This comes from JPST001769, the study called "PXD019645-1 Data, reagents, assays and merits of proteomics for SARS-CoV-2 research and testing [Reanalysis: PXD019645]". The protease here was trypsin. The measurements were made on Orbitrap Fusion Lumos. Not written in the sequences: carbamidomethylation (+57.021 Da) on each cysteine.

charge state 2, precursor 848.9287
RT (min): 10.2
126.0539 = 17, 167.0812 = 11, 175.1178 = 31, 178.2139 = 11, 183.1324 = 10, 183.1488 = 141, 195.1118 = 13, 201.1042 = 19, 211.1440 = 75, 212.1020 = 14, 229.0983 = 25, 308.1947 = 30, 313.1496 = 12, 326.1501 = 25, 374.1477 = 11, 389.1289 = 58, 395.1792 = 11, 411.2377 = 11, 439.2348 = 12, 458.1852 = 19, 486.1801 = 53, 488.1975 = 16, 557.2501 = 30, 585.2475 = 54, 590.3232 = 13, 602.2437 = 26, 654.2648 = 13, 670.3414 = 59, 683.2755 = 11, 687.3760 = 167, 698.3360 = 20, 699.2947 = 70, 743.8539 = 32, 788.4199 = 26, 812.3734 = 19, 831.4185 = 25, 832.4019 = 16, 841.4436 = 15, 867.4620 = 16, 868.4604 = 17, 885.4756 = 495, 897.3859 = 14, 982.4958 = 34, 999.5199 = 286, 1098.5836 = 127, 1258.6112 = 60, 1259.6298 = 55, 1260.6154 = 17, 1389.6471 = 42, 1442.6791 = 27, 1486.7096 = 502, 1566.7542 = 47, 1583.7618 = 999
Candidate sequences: {"LPPMCVNPTPGGTISR": "99%"}
Calculated monoisotopic mass: 1695.8436 Da; Error: -0.5 ppm; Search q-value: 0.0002
Assigned peaks: 175.1178 y1; 590.3232 y6; 687.3760 y7; 788.4199 y8; 885.4756 y9; 999.5199 y10; 1098.5836 y11; 1258.6112 y12; 1389.6471 y13; 1486.7096 y14; 743.8539 y14 2+; 1583.7618 y15; 211.1440 b2; 308.1947 b3; 439.2348 b4; 698.3360 b6; 812.3734 b7; 670.3414 y7-NH3; 867.4620 y9-H2O; 982.4958 y10-NH3; 183.1488 a2; 411.2377 a4; 195.1118 internal PP; 201.1042 internal PM-CO; 212.1020 internal NP; 229.0983 internal PM; 313.1496 internal NPT; 326.1501 internal PPM; 374.1477 internal CVN; 389.1289 internal PMC; 486.1801 internal PPMC; 488.1975 internal PMCV; 585.2475 internal PPMCV; 602.2437 internal PMCVN; 699.2947 internal PPMCVN; 868.4604 y9-H2O isotope